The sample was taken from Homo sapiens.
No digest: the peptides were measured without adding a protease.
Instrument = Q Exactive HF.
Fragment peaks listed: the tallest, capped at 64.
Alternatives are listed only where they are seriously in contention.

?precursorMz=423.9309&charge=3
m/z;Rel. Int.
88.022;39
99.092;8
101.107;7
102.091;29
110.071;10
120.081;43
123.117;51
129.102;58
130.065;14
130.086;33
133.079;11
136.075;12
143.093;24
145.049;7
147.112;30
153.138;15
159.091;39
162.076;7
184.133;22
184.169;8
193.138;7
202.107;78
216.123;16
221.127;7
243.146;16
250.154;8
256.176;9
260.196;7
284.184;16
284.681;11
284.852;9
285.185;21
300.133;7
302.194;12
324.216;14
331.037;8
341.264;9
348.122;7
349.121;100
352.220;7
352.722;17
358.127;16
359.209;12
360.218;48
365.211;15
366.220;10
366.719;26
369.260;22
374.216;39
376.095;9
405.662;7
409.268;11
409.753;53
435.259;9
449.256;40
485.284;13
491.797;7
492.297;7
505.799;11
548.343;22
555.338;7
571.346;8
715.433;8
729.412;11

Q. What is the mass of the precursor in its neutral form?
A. (m/z − 1.00728) × 3 = 1268.771 Da.

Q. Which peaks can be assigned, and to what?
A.
y1 +K	147.112
y2 +L	260.196
b2 +RV	256.176
b3 +L	369.260
b4 +W	555.338
b7++ +ADR	449.256
b8++ +L	505.799
y1-H2O	129.102
y1-NH3	130.086
b2-NH3++	120.081
a3	341.264
immonium K	101.107
immonium W	159.091

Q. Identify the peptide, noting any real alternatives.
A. RVLWADRLLK [0.99]

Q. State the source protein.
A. Beta-galactosidase-1-like protein (GLB1L, Q6UWU2), residues 60 to 69.